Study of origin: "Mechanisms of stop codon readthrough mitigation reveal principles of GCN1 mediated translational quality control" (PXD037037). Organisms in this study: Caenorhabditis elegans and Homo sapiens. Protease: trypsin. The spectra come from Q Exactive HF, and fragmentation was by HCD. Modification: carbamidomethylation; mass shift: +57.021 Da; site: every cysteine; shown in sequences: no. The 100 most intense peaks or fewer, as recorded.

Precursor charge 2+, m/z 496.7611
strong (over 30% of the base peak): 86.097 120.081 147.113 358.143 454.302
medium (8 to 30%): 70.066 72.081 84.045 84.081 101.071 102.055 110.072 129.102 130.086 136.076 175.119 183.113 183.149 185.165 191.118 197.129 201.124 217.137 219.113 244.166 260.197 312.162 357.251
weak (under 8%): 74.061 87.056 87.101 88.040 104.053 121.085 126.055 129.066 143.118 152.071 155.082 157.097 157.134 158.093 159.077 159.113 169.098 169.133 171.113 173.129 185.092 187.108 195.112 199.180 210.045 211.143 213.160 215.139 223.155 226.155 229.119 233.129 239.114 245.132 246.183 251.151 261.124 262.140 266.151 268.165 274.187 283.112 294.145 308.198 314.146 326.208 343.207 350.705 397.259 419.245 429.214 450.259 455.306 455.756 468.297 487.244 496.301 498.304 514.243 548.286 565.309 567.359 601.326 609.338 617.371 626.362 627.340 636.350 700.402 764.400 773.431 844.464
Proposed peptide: EVM[Oxidation]YPPLK 0.99
Modifications: oxidation on M3
Bond coverage: 6 of 7
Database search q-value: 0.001
Protein's organism: Caenorhabditis elegans
Neutral mass: 991.508 Da
Labelled peaks: P immonium = 70.066, V immonium = 72.081, E-H2O immonium = 84.045, K-NH3 immonium = 84.081, L/I immonium = 86.097, L/I immonium iso1 = 87.101, a1 = 102.055, M immonium = 104.053, y1-H2O = 129.102, y1-NH3 = 130.086, Y immonium = 136.076, y1 = 147.113, a2 = 201.124, b2 = 229.119, y2 = 260.197, int. PPL = 308.198, y3 = 357.251, b3-H2O = 358.143, y4 = 454.302, y4 iso1 = 455.306, y5 = 617.371, y6-CH4SO = 700.402, y6 = 764.400